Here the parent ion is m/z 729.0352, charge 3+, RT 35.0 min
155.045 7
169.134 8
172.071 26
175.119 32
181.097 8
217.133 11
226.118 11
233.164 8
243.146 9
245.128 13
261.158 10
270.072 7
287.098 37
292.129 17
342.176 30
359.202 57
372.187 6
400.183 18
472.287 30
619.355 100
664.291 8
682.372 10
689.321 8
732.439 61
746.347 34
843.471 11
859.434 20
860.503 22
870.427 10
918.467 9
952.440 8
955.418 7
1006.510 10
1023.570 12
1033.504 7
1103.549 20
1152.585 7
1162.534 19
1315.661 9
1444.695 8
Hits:
#1 NGDLVNKEYEYQIFIPSR 0.99
Modified residues: none
Chemical formula: C99H149N25O31
Error: -0.6 ppm
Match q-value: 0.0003
Observed mass: 2184.084 Da
Order taken from the database: N1-G2, V5-K7, P16-S17
Fragment ions: 155.05 (b2-NH3), 172.07 (b2), 175.12 (y1), 233.16 (internal IF-CO), 243.15 (internal NK), 245.13 (y2-NH3), 261.16 (internal IF), 270.07 (b3-NH3), 287.10 (b3), 292.13 (internal YQ), 342.18 (y3-NH3), 359.20 (y3), 372.19 (a4), 400.18 (b4), 472.29 (y4), 619.36 (y5), 732.44 (y6), 843.47 (y7-NH3), 860.50 (y7), 870.43 (b8), 1023.57 (y8), 1033.50 (b9), 1152.59 (y9), 1162.53 (b10), 1315.66 (y10), 1444.70 (y11)

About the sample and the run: In terms of species, the sample is from Saccharomyces cerevisiae. Conditions of this sample: material: purified Dot1p protein (gel band). Proteins were cut into peptides with trypsin. The experiment used Q Exactive HF as its mass spectrometer.